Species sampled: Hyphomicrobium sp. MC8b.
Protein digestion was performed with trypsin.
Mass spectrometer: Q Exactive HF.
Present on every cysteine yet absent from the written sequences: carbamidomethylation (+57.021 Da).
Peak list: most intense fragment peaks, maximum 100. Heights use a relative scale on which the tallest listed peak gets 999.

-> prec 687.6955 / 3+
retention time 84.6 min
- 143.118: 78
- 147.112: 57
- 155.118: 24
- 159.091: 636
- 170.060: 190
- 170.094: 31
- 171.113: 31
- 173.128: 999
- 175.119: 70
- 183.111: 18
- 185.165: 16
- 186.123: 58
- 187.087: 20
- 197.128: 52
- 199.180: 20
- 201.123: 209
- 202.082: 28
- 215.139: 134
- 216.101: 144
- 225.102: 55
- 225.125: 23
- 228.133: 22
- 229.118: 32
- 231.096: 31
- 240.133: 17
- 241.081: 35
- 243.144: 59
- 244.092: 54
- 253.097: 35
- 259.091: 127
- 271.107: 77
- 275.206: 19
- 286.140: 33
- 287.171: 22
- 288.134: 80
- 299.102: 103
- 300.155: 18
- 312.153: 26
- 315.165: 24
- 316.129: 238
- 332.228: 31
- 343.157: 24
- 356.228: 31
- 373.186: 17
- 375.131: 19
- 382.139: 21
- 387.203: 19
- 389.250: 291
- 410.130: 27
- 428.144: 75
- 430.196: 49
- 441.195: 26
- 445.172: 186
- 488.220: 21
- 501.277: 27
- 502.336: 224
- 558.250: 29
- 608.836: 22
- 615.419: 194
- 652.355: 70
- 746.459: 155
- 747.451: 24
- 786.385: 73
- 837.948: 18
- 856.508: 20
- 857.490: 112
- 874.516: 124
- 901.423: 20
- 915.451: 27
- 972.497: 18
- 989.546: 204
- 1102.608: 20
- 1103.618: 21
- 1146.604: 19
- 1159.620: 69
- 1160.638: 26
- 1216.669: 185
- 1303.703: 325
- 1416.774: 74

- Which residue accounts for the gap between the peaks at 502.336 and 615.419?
  A residue mass of 113.084, that of leucine or isoleucine (L/I), matches the observed gap of 113.083.

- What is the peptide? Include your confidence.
  1. TVWEEISGGLDQMLLGGKK - 99%

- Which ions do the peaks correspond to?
  143.118: internal GL-CO
147.112: y1+
159.091: imm(W)
171.113: internal GL
173.128: a2+
183.111: b2-H2O+
186.123: internal GK
201.123: b2+
202.082: internal SGG
228.133: internal GGL
229.118: internal LD
231.096: internal EE-CO
241.081: internal EE-H2O
243.144: internal GGK
244.092: internal DQ
259.091: internal EE
275.206: y2+
286.140: internal GLD
288.134: internal WE-CO
315.165: internal ISGG
316.129: internal WE
332.228: y3+
356.228: internal LGGK
375.131: internal DQM
387.203: b3+
389.250: y4+
445.172: internal WEE
488.220: internal LDQM
502.336: y5+
608.836: y12++
615.419: y6+
652.355: y13++
746.459: y7+
837.948: y16++
857.490: y8-NH3+
874.516: y8+
989.546: y9+
1216.669: y12+
1303.703: y13+
1416.774: y14+

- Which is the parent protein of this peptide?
  Energy-dependent translational throttle protein EttA (ettA, A0A1I7NWI9, Hyphomicrobium facile), residues 399 to 417.

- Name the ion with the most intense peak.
  m/z: 173.128 | Ion: a2+ | Description: the first 2 residues (TV), charge 1+, minus CO

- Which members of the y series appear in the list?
  y1, y2, y3, y4, y5, y6, y7, y8, y9, y12, y13, y14 and y16.